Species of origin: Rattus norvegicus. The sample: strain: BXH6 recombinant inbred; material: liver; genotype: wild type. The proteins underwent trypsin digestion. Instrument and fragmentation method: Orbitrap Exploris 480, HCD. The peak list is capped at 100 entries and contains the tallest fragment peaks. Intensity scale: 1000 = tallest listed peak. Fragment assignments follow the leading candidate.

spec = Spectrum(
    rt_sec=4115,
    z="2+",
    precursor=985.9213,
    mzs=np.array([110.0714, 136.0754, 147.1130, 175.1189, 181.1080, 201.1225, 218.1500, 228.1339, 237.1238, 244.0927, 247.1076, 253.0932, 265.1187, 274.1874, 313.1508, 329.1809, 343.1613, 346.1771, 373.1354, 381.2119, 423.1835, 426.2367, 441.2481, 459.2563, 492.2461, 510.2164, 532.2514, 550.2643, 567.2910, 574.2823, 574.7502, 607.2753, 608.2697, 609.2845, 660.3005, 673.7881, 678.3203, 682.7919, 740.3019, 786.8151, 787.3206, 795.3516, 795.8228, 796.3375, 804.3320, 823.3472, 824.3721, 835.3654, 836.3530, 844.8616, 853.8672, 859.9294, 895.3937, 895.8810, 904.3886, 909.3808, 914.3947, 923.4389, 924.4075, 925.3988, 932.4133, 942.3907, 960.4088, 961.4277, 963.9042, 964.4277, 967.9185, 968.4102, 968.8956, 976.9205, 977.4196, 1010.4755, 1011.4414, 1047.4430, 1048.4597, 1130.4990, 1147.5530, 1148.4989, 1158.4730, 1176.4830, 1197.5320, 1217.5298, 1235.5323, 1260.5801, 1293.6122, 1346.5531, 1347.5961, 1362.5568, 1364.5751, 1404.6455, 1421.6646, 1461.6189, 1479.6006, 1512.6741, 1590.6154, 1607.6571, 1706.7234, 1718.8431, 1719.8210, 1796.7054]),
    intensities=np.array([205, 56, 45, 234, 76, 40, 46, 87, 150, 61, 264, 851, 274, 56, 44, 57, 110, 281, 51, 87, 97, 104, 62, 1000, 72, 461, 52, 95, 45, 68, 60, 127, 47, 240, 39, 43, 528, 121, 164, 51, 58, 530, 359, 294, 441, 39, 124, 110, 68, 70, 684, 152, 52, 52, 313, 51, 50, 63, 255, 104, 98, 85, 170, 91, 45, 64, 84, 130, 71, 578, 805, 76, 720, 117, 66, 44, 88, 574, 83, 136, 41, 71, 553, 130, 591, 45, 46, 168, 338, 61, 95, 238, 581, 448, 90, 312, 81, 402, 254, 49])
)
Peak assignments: 175.12 -> y_1 +R; 274.19 -> y_2 +V; 423.18 -> y_3 +C[+45.9877]; 510.22 -> y_4 +S; 609.28 -> y_5 +V; 924.41 -> y_7 +EW; 1011.44 -> y_8 +S; 1148.50 -> y_9 +H; 574.75 -> y_9^2; 1235.53 -> y_10 +S; 1364.58 -> y_11 +E; 682.79 -> y_11^2; 1479.60 -> y_12 +D; 740.30 -> y_12^2; 1607.66 -> y_13 +Q; 804.33 -> y_13^2; 1706.72 -> y_14 +V; 853.87 -> y_14^2; 904.39 -> y_15^2 +T; 265.12 -> b_2 +YT; 492.25 -> b_4 +VQ; 607.28 -> b_5 +D; 823.35 -> b_7 +ES; 960.41 -> b_8 +H; 1047.44 -> b_9 +S; 1176.48 -> b_10 +E; 1362.56 -> b_11 +W; 1461.62 -> b_12 +V; 1796.71 -> b_15 +SC[+45.9877]V; 1130.50 -> y_9-18; 1217.53 -> y_10-18; 1346.55 -> y_11-18; 673.79 -> y_11-18^2; 1590.62 -> y_13-17; 795.82 -> y_13-17^2; 844.86 -> y_14-18^2; 895.39 -> y_15-18^2; 895.88 -> y_15-17^2; 247.11 -> b_2-18; 346.18 -> b_3-18; 942.39 -> b_8-18; 1158.47 -> b_10-18; 237.12 -> a_2; 795.35 -> a_7; 932.41 -> a_8; 976.92 -> parent-18^2; 977.42 -> parent-17^2; 201.12 -> internal TV; 228.13 -> internal VQ; 244.09 -> internal QD; 329.18 -> internal TVQ; 343.16 -> internal VQD; 373.14 -> internal QDE; 110.07 -> Imm-H; 136.08 -> Imm-Y
Proposed peptides:
#1 YTVQDESHSEWVSC[+45.9877]VR (confidence 99%)
Elemental formula: C83H123N23O29S2
Calculated monoisotopic mass: 1969.8298 Da
Explained intensity: 63%
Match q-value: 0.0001
Observed mass: 1969.828 Da
Order not shown by the fragments: none